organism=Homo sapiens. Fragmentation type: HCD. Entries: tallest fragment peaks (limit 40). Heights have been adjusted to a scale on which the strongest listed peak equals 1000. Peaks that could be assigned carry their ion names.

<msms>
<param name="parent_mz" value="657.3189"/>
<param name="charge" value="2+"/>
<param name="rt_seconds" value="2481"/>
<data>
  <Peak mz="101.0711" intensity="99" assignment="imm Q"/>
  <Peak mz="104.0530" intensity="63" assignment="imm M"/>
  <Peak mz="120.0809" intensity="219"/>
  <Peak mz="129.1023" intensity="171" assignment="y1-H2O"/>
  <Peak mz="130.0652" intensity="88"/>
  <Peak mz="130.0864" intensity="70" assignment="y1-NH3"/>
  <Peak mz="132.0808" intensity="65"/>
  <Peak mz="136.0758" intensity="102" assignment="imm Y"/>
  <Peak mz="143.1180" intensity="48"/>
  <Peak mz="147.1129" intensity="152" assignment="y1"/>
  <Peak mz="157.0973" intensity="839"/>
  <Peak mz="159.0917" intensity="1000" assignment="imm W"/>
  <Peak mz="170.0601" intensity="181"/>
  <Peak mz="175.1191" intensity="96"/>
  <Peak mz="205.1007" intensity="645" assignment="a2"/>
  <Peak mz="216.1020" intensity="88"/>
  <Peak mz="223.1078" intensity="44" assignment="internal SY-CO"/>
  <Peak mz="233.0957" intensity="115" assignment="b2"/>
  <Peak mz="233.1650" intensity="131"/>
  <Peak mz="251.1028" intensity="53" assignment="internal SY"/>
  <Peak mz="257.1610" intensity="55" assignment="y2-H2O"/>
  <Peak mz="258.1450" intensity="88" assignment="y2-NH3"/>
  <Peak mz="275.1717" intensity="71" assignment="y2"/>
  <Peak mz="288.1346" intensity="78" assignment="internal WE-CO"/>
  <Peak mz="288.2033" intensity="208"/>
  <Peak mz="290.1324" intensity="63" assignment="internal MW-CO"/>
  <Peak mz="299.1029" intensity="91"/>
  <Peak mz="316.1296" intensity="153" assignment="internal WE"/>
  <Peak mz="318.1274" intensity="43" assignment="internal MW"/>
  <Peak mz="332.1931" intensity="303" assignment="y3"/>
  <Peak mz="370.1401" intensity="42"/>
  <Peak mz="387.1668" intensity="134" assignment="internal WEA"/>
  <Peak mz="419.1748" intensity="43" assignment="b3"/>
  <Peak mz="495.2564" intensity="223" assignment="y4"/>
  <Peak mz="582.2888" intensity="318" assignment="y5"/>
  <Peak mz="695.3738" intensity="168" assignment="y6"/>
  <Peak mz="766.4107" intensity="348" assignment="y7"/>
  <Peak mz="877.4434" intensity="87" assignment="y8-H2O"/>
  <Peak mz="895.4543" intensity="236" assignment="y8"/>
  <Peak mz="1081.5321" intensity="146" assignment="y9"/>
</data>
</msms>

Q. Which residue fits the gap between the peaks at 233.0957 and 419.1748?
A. Taking the difference yields 186.0791, in agreement with tryptophan (W), residue mass 186.0793.

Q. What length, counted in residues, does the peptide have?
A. Its length is 11 residues.

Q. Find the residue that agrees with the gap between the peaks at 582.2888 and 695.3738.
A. Between the peaks lies a gap of 113.0850, matching leucine or isoleucine (L/I), for which the residue mass is 113.0841.

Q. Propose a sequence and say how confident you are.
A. TMWEALSYGQK
Confidence: 0.99
Also possible: none found

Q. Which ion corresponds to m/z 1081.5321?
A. The identity of the m/z 1081.5321 peak is y9: the last 9 residues (WEALSYGQK), charge 1+.

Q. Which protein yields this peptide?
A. Tyrosine-protein kinase ZAP-70 (ZAP70, P43403), residues 528 to 538.